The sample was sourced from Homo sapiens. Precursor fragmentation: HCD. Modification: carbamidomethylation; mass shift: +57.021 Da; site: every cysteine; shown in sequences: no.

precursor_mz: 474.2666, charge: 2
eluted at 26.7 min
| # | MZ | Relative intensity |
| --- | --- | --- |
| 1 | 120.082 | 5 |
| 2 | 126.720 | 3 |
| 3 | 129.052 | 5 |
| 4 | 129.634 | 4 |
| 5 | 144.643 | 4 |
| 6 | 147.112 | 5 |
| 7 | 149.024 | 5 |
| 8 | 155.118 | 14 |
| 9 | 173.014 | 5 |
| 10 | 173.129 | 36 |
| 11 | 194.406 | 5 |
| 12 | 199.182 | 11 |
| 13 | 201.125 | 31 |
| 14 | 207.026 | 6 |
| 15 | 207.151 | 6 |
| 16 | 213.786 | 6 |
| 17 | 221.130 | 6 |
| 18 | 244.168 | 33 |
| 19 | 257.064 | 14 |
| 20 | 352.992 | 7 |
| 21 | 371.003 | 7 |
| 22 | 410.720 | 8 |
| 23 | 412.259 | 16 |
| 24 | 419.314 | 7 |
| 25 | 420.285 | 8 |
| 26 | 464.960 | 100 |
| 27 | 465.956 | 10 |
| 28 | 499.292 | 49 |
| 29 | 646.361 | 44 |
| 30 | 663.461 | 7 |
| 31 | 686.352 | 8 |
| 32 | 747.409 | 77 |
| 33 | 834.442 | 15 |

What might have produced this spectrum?
LSTFSPAPK - 99%

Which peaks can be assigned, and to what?
y7+ 747.409
y5+ 499.292
y6+ 646.361
a2+ 173.129
y2+ 244.168
b2+ 201.125
y4+ 412.259
y8+ 834.442
b7-H2O+ 686.352
F immonium 120.082
y1+ 147.112

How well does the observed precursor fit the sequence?
With a calculated m/z of 474.2635, the error comes to +6.6 ppm.

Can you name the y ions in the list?
y1, y2, y4, y5, y6, y7 and y8.